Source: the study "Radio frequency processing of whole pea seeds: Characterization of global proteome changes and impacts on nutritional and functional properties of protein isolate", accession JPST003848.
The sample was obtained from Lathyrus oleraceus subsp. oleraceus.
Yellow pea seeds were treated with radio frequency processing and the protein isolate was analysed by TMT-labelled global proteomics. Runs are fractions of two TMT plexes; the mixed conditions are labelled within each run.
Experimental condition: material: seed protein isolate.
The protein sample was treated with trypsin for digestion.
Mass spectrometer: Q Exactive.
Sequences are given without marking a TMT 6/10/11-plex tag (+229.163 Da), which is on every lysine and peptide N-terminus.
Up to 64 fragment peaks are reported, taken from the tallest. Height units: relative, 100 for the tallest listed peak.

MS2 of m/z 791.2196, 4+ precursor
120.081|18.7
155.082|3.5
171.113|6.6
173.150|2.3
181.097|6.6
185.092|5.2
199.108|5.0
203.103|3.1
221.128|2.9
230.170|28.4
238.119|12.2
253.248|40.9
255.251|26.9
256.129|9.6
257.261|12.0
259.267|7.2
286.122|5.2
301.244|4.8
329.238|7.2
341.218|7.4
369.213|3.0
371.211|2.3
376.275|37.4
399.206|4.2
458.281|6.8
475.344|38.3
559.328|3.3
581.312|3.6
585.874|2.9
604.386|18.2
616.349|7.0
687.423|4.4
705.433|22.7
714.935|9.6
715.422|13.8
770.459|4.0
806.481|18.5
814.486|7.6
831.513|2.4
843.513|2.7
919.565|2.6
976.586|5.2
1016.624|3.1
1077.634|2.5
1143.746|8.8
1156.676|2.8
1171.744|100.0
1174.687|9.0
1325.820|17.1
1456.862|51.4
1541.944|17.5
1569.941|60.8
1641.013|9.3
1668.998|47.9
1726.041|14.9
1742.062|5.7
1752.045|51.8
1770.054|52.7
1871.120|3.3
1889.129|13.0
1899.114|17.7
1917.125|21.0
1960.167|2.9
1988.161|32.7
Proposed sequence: VETGVVKPGMLVTFAPTGLTTEVK
P(correct): 99%
Formula: C136[13C]12H248N29[15N]3O40S; Matched intensity: 85%; Backbone bonds with an ion: 22 of 23; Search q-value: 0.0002
Annotation:
mz,ion
376.275,y1
475.344,y2
604.386,y3
705.433,y4
806.481,y5
919.565,y6
976.586,y7
1077.634,y8
1174.687,y9
329.238,b1
458.281,b2
559.328,b3
616.349,b4
715.422,b5
814.486,b6
1171.744,b7
1325.820,b9
1456.862,b10
1569.941,b11
1668.998,b12
1770.054,b13
1917.125,b14
1988.161,b15
687.423,y4-18
1156.676,y9-18
1752.045,b13-18
1899.114,b14-18
301.244,a1
1143.746,a7
1541.944,a11
1641.013,a12
1742.062,a13
1889.129,a14
1960.167,a15
155.082,internal-PG
171.113,internal-GL
181.097,internal-PT-18
185.092,internal-TT-18
199.108,internal-PT
203.103,internal-TT
238.119,internal-PTG-18
256.129,internal-PTG
286.122,internal-PGM
369.213,internal-PTGL
399.206,internal-PGML
120.081,imm(F)
230.170,intact tag